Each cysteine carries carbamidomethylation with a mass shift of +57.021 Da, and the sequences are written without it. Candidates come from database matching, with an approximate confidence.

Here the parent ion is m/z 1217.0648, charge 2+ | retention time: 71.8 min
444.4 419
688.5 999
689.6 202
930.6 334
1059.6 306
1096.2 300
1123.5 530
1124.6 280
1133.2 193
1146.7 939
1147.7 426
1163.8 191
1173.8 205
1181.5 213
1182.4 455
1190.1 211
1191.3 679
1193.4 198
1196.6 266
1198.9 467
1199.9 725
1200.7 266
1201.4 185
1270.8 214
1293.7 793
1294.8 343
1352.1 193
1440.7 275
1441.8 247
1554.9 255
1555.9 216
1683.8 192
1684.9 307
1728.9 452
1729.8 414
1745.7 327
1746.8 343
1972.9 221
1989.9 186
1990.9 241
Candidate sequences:
1. QSLYEEENFFSENQPFPSLK [strong]
PTMs: none; Monoisotopic mass: 2432.1172 Da; Matched intensity: 57%; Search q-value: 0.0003; From protein: Glycerophosphocholine phosphodiesterase GPCPD1 (Gpcpd1, Q8C0L9); Position in protein: 426-445; Precursor neutral mass: 2432.115 Da; Order not fixed by the main ion series: Q1-E6, N13-Q14, P15-F16, P17-K20
Explained peaks:
688.5: y(6)
1146.7: y(10)
1293.7: y(11)
1123.5: b(9)-17
1147.7: y(10) isotope
444.4: y(4)
1294.8: y(11) isotope
1746.8: b(14) isotope
930.6: y(8)
1745.7: b(14)
1059.6: y(9)
1124.6: b(9)-17 isotope
1440.7: y(12)
1554.9: y(13)
1441.8: y(12) isotope
1990.9: b(16) isotope
1972.9: b(16)-17
1555.9: y(13) isotope
689.6: y(6) isotope
1683.8: y(14)
1989.9: b(16)

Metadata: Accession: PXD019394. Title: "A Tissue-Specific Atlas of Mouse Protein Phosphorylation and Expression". The sample was sourced from Mus musculus. Recorded for this sample: run type: fraction series; material: brain; extract: whole proteome, in-gel tryptic digest; fraction: 6. Enzymatic digestion was performed using trypsin. Note that the data were acquired on LTQ Orbitrap with CID fragmentation. Low-resolution MS/MS; allow 0.5 m/z on fragment masses.